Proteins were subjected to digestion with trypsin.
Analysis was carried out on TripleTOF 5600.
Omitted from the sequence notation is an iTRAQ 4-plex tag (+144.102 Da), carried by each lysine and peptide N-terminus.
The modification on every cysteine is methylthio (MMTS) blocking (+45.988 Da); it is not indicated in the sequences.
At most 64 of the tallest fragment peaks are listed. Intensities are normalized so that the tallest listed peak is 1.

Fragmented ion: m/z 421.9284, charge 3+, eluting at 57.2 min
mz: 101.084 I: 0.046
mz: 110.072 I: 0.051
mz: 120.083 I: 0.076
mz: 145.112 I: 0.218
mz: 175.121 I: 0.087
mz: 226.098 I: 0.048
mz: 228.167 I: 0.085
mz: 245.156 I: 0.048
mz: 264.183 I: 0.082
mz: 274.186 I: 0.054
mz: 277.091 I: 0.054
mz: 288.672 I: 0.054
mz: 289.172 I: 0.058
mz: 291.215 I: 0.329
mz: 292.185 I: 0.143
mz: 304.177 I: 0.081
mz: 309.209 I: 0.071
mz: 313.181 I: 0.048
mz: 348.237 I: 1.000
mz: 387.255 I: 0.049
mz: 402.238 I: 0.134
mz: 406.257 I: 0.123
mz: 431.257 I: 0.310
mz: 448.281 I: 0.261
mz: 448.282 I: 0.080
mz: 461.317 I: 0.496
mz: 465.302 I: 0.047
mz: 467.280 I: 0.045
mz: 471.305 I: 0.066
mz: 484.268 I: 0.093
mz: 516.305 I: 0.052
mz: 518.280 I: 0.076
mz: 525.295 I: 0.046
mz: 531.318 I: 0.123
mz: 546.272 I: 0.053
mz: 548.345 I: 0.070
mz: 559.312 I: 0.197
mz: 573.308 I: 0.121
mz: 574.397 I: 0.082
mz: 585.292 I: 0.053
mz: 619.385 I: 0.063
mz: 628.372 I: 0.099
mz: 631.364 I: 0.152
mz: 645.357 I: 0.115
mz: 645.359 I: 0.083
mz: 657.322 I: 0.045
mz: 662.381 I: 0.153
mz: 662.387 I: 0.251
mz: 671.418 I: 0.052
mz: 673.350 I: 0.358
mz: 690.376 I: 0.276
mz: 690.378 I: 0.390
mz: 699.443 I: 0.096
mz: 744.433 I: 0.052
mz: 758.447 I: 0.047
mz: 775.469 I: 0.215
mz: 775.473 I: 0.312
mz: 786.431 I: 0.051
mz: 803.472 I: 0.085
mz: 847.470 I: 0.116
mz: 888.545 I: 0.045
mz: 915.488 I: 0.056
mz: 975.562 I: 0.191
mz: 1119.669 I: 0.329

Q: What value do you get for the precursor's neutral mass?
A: Multiplying (m/z − 1.00728) by 3 gives a neutral mass of 1262.763 Da.

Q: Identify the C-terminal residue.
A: Residue: lysine (K).

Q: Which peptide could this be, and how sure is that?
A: FRQNLLGK [99%]

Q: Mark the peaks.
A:
- y1+, 291.22
- y2+, 348.24
- y3+, 461.32
- y4+, 574.40
- b2+, 448.28
- b3++, 288.67
- b4+, 690.38
- b5+, 803.47
- b5++, 402.24
- y1-NH3+, 274.19
- y5-NH3+, 671.42
- b2-NH3+, 431.26
- b3-NH3+, 559.31
- b4-NH3+, 673.35
- b5-NH3+, 786.43
- a1+, 264.18
- a3+, 548.35
- a4+, 662.39
- a5+, 775.47
- Imm-F, 120.08

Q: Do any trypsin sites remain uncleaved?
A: After R2; 1 in total.

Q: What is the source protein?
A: DNA-directed RNA polymerase subunit beta' (rpoC, A0A179B8W5), residues 338 to 345.

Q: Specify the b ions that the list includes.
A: b2, b3, b4 and b5.